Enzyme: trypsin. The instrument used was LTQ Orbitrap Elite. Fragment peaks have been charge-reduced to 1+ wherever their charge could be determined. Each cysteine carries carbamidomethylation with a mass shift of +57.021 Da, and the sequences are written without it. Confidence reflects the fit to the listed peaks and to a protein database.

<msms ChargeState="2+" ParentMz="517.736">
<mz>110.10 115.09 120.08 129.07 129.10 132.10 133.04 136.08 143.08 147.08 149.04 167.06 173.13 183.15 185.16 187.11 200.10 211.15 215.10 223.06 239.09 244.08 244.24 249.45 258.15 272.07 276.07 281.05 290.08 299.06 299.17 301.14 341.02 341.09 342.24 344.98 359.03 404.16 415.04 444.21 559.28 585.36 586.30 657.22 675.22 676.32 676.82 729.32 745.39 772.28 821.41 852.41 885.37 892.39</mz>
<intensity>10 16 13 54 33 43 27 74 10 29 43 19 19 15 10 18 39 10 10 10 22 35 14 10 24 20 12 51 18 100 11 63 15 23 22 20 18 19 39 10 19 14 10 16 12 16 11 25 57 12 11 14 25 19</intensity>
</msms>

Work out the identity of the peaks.
y_1 132.10
y_3 342.24
y_5 585.36
y_6 745.39
b_2 290.08
y_7-H2O^2+ 444.21
b_2-H2O 272.07
b_5-H2O 675.22
b_6-H2O 772.28
b_7-H2O 885.37
immonium C(cam) 133.04

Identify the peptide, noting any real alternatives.
ECCDKPLL
ID confidence: highly likely, 95%
Competing matches: nothing close

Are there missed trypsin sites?
None.

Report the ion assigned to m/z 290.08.
For m/z 290.08, the assignment is b_2: the first 2 residues (EC), charge 1+.

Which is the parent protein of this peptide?
Albumin (ALB, P02769, Bos taurus), residues 300 to 307.